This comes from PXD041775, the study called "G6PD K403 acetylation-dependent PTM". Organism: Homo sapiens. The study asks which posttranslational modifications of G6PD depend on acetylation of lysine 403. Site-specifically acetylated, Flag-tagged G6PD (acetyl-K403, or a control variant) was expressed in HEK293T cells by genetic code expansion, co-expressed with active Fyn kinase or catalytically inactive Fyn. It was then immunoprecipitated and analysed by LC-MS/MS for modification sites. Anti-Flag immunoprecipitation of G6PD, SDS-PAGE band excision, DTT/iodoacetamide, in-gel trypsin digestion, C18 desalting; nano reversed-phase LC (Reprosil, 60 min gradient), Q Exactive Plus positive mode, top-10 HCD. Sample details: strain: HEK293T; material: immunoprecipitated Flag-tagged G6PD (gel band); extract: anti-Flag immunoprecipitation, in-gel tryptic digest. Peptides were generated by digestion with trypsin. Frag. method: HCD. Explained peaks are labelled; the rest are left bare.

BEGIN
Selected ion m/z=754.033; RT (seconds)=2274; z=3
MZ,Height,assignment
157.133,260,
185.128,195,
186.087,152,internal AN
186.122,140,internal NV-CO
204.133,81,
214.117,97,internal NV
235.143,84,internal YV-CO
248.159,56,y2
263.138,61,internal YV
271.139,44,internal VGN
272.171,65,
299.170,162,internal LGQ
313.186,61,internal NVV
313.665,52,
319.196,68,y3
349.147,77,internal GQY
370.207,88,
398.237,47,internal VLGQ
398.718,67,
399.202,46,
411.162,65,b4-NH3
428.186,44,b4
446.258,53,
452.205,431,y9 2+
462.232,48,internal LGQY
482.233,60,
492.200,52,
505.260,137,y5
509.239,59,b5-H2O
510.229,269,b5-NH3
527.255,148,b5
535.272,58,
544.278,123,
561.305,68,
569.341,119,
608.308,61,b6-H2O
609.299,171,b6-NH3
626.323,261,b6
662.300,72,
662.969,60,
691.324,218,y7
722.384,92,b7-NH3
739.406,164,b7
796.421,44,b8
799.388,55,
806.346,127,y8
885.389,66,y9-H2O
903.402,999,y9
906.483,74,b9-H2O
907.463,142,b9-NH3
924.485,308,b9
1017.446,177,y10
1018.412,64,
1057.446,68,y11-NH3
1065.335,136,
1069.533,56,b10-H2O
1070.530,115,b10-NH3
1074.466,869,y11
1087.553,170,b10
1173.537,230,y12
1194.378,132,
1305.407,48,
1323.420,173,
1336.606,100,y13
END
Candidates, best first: {"QANNVVLGQYVGNPDGEGEATK": "99%"}
Share of listed intensity explained: 76% | Backbone bonds with an ion: 15 of 21 | Species: Homo sapiens | Neutral mass: 2259.077 Da | Termini: one end was not made by the enzyme